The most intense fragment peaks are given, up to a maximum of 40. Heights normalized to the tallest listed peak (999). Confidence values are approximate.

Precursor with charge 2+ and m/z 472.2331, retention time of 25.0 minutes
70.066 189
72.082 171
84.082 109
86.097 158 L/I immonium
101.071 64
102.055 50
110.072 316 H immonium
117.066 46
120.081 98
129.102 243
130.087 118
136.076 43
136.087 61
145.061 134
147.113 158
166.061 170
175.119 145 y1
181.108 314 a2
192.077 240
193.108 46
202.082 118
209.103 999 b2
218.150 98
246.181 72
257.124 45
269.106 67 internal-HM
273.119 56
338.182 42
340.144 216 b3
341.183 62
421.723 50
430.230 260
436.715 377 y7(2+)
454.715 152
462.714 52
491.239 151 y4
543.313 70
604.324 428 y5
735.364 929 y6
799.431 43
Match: AHMLANMR
Chance of being right: 99%
Mods: none | Calculated mass: 942.4528 Da | Precursor mass error: -1.2 ppm | Bonds covered: 5 of 7 | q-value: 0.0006

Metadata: The origin of the sample is Methylocystis hydrogenophila. Conditions of this sample: strain: SC2; material: cells. Protease for the digest: trypsin. The experiment used Q Exactive as its mass spectrometer.